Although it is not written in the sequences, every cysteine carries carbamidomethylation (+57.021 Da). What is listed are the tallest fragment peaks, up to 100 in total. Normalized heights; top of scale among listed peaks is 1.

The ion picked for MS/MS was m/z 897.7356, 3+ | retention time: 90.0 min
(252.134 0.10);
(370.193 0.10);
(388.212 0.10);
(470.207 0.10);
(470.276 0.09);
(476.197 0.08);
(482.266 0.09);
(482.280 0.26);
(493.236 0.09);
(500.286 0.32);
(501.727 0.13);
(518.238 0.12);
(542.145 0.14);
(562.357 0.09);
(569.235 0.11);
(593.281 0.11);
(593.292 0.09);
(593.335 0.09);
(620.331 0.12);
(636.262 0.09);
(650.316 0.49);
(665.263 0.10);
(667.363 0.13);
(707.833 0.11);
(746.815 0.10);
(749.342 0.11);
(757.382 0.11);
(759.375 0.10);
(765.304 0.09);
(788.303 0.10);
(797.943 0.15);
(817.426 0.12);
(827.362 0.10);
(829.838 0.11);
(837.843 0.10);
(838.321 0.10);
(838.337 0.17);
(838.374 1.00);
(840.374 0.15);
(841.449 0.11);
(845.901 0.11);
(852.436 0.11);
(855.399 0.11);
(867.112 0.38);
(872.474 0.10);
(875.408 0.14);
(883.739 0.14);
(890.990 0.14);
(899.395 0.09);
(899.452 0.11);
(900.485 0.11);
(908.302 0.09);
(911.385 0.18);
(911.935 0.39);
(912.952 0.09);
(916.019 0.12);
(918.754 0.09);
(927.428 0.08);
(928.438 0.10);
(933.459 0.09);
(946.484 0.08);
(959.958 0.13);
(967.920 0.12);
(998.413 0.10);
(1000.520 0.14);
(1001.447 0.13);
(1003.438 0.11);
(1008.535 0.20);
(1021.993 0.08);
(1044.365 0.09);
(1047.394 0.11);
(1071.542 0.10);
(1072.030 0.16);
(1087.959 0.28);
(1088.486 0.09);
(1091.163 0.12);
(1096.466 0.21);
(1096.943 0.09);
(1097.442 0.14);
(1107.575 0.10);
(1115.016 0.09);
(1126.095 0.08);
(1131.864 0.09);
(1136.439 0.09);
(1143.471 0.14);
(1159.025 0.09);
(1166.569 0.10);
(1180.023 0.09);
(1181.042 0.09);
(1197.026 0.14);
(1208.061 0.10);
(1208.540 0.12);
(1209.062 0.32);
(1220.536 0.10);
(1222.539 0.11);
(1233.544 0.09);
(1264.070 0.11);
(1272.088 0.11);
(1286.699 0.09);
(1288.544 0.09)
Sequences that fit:
- LWSLPCIFVCENNGYGMGTSTQ[+0.9840]R: probable
PTMs: deamidation on Q22 | Elemental formula: C116H175N31O37S3 | Monoisotopic mass: 2690.1927 Da | Intensity explained: 27% | Observed mass: 2690.185 Da
Fragment assignments:
593.292	y5
650.316	y6
838.374	y8
1001.447	y9
788.303	y14^2+
837.843	y15^2+
911.385	y16^2+
967.920	y17^2+
1096.466	y19^2+
500.286	b4
757.382	b6
1087.959	y19-17^2+
482.280	b4-18
852.436	b7-18
838.337	y15^2+ 13C

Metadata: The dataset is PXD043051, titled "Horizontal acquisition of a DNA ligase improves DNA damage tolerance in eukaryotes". Taxon: Adineta vaga. Conditions of this sample: material: whole animal soluble protein extract. Protease: trypsin. Spectra were acquired on timsTOF Pro.